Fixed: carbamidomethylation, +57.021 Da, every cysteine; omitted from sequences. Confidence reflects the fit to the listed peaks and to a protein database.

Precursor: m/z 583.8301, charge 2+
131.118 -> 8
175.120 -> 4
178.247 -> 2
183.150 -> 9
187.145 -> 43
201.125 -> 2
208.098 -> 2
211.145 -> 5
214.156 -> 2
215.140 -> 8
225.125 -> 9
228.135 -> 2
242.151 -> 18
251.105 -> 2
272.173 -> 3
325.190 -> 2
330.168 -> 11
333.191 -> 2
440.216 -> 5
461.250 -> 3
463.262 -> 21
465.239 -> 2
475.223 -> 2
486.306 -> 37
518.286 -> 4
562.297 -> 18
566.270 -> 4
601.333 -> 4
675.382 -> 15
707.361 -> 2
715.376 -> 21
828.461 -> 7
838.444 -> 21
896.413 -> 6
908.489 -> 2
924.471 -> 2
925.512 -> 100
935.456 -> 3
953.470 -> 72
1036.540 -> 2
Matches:
1) IQPINDPTLR, probability 0.99
Molecular formula: C51H87N15O16
Calculated mass: 1165.6455 Da
Mass error: +0.1 ppm
Explained intensity: 52%
Bonds covered: 6 of 9
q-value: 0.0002
Source protein: Kettin homolog (ketn-1, V6CLP5)
Fragment matches: 175.120 (y1) | 486.306 (y4) | 601.333 (y5) | 715.376 (y6) | 828.461 (y7) | 925.512 (y8) | 463.262 (y8²⁺) | 242.151 (b2) | 908.489 (y8-NH3) | 1036.540 (y9-NH3) | 518.286 (y9-H2O²⁺) | 225.125 (b2-NH3) | 214.156 (a2) | 183.150 (int. PI-CO) | 211.145 (int. PI) | 228.135 (int. IN) | 325.190 (int. PIN) | 440.216 (int. PIND)
Likely also present: TIDYLTQTGR, 2+, precursor 584.30. Ions: 215.140 (b2) | 330.168 (b3) | 333.191 (y3) | 461.250 (y4) | 562.297 (y5) | 675.382 (y6) | 707.361 (b6) | 838.444 (y7) | 953.470 (y8)

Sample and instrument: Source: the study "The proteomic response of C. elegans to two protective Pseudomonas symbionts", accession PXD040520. The origin of the sample is Caenorhabditis elegans. The sample: material: whole body; genotype: wild type; treatment: Pseudomonas lurida MYb11; time: 12 h post L4 (young adult); medium: peptone-free medium plates. Cleavage enzyme: trypsin. Precursors were fragmented using HCD; instrument: Orbitrap Fusion Lumos.